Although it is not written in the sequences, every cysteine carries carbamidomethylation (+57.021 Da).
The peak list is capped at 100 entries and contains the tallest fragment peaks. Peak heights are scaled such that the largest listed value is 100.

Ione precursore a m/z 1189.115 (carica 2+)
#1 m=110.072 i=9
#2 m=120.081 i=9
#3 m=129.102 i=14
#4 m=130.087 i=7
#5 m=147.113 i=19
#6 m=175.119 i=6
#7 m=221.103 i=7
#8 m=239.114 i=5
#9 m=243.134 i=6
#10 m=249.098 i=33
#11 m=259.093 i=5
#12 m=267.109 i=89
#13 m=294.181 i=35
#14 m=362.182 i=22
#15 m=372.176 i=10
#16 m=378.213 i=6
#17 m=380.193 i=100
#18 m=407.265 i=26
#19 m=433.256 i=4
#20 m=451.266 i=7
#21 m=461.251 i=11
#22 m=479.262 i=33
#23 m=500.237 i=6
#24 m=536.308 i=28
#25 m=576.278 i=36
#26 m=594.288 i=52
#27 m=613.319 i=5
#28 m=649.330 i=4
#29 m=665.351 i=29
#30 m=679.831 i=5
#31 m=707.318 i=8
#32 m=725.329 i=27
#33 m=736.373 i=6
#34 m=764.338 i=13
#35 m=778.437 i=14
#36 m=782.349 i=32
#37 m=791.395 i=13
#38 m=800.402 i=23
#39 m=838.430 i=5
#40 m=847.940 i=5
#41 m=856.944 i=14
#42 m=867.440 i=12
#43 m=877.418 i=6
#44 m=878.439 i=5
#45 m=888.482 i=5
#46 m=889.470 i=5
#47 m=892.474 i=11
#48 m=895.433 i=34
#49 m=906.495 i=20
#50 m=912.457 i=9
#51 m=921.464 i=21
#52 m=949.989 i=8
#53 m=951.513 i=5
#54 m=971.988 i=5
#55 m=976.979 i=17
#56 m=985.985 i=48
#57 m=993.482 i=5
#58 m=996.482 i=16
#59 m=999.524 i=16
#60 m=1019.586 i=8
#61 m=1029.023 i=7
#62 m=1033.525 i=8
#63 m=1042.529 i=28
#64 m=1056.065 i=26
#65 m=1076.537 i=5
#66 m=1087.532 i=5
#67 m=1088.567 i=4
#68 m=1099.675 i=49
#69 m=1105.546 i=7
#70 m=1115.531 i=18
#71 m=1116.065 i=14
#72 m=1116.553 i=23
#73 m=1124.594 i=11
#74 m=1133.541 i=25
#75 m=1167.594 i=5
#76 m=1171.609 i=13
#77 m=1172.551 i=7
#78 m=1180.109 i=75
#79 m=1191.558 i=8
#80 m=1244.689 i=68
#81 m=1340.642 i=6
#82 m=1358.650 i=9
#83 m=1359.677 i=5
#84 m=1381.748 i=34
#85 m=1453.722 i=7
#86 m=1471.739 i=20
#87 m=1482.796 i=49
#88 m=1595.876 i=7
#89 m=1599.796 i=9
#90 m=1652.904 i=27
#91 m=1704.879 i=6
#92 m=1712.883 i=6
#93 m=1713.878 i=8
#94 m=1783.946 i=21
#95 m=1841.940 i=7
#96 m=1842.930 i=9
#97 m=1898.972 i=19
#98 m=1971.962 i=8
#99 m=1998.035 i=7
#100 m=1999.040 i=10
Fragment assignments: 147.113 (y1) | 294.181 (y2) | 407.265 (y3) | 536.308 (y4) | 665.351 (y5) | 778.437 (y6) | 906.495 (y7) | 1019.586 (y8) | 1244.689 (y11) | 1381.748 (y12) | 1482.796 (y13) | 1595.876 (y14) | 1652.904 (y15) | 1783.946 (y16) | 892.474 (y16²⁺) | 1898.972 (y17) | 949.989 (y17²⁺) | 1998.035 (y18) | 999.524 (y18²⁺) | 1056.065 (y19²⁺) | 1124.594 (y20²⁺) | 267.109 (b2) | 380.193 (b3) | 479.262 (b4) | 594.288 (b5) | 725.329 (b6) | 782.349 (b7) | 895.433 (b8) | 996.482 (b9) | 1133.541 (b10) | 1358.650 (b13) | 679.831 (b13²⁺) | 1471.739 (b14) | 736.373 (b14²⁺) | 1599.796 (b15) | 800.402 (b15²⁺) | 1712.883 (b16) | 856.944 (b16²⁺) | 921.464 (b17²⁺) | 985.985 (b18²⁺) | 1042.529 (b19²⁺) | 1116.065 (b20²⁺) | 129.102 (y1-H2O) | 130.087 (y1-NH3) | 888.482 (y7-H2O) | 889.470 (y7-NH3) | 249.098 (b2-H2O) | 362.182 (b3-H2O) | 461.251 (b4-H2O) | 576.278 (b5-H2O) | 707.318 (b6-H2O) | 764.338 (b7-H2O) | 877.418 (b8-H2O) | 1115.531 (b10-H2O) | 1172.551 (b11-H2O) | 1340.642 (b13-H2O) | 1453.722 (b14-H2O) | 791.395 (b15-H2O²⁺) | 847.940 (b16-H2O²⁺) | 912.457 (b17-H2O²⁺) | 976.979 (b18-H2O²⁺) | 1033.525 (b19-H2O²⁺) | 239.114 (a2) | 451.266 (a4) | 867.440 (a8) | 1105.546 (a10) | 1180.109 (parent-H2O²⁺) | 243.134 (int. IE) | 259.093 (int. EE) | 372.176 (int. IEE) | 500.237 (int. QIEE) | 110.072 (immonium H) | 120.081 (immonium F) | 1713.878 (b16 M+1) | 1999.040 (y18 M+1)
Interpretation: EHLVDMGITHGPAIQIEELFK
How sure: secure, 99%
Mods: none
Molecular formula: C107H169N27O32S
Monoisotopic mass: 2376.2148 Da
Matched intensity: 88%
Bonds covered: 18 of 20
Organism: Homo sapiens
Order taken from the database: G11-A13

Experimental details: The specimen is from Homo sapiens. Sample details: material: saliva; clinical group: healthy; fraction: 8. The protein sample was treated with trypsin for digestion. The fragmentation method was HCD.